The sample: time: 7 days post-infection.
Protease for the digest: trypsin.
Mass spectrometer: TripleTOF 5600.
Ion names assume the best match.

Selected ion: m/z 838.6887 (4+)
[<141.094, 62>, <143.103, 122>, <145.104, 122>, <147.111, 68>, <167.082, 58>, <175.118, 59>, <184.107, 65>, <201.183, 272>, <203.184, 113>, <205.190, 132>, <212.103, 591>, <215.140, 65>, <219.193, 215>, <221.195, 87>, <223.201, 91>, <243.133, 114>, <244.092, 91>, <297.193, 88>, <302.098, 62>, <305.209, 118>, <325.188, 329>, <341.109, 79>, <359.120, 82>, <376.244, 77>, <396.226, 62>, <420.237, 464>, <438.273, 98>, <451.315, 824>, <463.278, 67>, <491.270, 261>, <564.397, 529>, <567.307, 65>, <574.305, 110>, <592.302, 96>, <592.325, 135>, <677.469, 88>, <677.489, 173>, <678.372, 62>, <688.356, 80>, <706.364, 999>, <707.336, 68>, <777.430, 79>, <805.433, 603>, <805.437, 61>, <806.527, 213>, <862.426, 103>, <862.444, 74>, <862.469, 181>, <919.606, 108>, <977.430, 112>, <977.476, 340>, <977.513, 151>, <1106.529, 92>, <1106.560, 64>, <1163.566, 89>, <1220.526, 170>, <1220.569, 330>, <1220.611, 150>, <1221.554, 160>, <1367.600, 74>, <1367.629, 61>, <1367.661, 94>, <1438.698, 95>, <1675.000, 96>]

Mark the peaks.
mz,ion
184.107,int(PN-28)
212.103,int(PN)
215.140,int(LE-28)
243.133,int(LE)
244.092,int(EN)
302.098,int(GDE)
325.188,int(PNI)
359.120,int(GDEG)
396.226,int(APNI)
420.237,b1
438.273,int(PNIL)
451.315,y1
463.278,a2
491.270,b2
564.397,y2
574.305,b3-18
592.325,b3
677.489,y3
678.372,a4
688.356,b4-18
706.364,b4
805.437,b5
806.527,y4
862.469,b6
919.606,y5
977.476,b7
1106.529,b8
1163.566,b9
1220.569,b10
1367.629,b11
1438.698,b12

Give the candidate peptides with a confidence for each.
(+304.21)-DATNVGDEGGFAPNILENNEALELLK(+304.21)
Estimated confidence: confident
Other candidates: nothing close

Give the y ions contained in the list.
y1, y2, y3, y4 and y5.

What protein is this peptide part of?
Beta-enolase (ENO3, A0ABI7ZTA7), residues 209 to 234.